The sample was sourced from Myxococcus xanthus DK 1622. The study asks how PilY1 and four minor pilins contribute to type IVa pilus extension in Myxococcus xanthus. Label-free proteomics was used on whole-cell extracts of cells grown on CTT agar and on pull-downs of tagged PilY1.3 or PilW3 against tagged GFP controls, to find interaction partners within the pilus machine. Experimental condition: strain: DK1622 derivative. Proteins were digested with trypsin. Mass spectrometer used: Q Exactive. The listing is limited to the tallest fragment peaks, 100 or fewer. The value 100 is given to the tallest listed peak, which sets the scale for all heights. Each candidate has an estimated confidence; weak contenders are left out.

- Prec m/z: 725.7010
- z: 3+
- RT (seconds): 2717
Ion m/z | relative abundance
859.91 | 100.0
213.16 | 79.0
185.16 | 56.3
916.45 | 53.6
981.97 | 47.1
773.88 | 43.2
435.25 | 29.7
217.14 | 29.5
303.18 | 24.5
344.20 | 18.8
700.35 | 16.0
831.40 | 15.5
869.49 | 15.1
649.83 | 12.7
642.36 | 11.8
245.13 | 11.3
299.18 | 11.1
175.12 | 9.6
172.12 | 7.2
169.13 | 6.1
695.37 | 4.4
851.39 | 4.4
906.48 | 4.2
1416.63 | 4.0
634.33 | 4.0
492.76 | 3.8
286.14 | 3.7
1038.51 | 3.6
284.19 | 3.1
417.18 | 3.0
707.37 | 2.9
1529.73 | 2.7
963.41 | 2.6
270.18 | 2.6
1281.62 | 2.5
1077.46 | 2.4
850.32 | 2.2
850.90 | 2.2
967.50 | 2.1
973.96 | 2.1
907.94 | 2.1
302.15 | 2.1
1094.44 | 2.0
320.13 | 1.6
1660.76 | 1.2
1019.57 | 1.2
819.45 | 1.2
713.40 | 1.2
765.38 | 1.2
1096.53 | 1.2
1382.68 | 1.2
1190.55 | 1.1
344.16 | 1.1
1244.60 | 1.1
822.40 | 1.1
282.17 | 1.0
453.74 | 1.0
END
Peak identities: 175.12 = y1 | 185.16 = a2 | 213.16 = b2 | 217.14 = int LM-28 | 245.13 = int LM | 286.14 = int LGD | 302.15 = int MLG | 303.18 = y2 | 320.13 = int GDF | 344.20 = b3 | 417.18 = int MLGD | 435.25 = y7^2 | 492.76 = y8^2 | 642.36 = y5 | 649.83 = y11^2 | 700.35 = y12^2 | 773.88 = y13^2 | 822.40 = y14-18^2 | 831.40 = y14^2 | 850.90 = y15-18^2 | 851.39 = y15-17^2 | 859.91 = y15^2 | 869.49 = y7 | 907.94 = y16-17^2 | 916.45 = y16^2 | 967.50 = y8-17 | 981.97 = y17^2 | 1038.51 = y18^2 | 1096.53 = y9-17 | 1281.62 = y11-17 | 1382.68 = y12-17 | 1529.73 = y13-17
Assignment: VLMLGDFTGQEDARPLEQR
How sure: 0.99
Could also be: n/a
PTMs: none
Chemical formula: C93H151N27O31S
Explained intensity: 89%
Bonds covered: 13 of 18
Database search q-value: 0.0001
Taxon: Myxococcus xanthus
Neutral mass: 2174.081 Da
Order not fixed by the main ion series: G9-E11, A13-R14, P15-E17